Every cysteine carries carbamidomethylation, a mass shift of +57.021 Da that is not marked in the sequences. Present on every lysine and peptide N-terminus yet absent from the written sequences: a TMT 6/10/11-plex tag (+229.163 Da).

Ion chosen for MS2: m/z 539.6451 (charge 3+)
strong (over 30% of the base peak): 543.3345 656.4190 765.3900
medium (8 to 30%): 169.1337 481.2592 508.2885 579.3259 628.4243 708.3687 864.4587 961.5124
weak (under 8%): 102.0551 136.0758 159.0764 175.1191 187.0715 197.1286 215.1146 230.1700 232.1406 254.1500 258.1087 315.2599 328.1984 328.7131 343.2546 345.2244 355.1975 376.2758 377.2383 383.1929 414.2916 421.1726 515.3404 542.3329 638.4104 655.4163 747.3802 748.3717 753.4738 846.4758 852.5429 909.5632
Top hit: IAEIPVGEAYLGR (confidence 99%)
Mass error: -0.1 ppm
Share of listed intensity explained: 96%
Cleavages seen: 12 of 12
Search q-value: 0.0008
Species: Chlamydomonas reinhardtii
Peaks accounted for: b4+ 656.4190, y7+ 765.3900, b3+ 543.3345, y8+ 864.4587, y5+ 579.3259, y9+ 961.5124, internal PV-CO 169.1337, y4+ 508.2885, a4+ 628.4243, y9++ 481.2592, y6+ 708.3687, internal PV 197.1286, b2+ 414.2916, a3+ 515.3404, y3+ 345.2244, internal PVG 254.1500, b6+ 852.5429, y2+ 232.1406, b1+ 343.2546, y1+ 175.1191, internal GE 187.0715, internal PVGE 383.1929, b7+ 909.5632, tag ion 230.1700, Imm-Y 136.0758, internal GEA 258.1087, y3-NH3+ 328.1984, y7-H2O+ 747.3802, a1+ 315.2599, b5+ 753.4738, b4-H2O+ 638.4104, Imm-E 102.0551, internal GE-CO 159.0764, y2-NH3+ 215.1146, internal GEAY 421.1726

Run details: Origin (species): Chlamydomonas reinhardtii. The sample: material: extracellular vesicles from culture medium. Peptides were produced with trypsin as the protease. MS instrument: Orbitrap Fusion | fragmentation: HCD.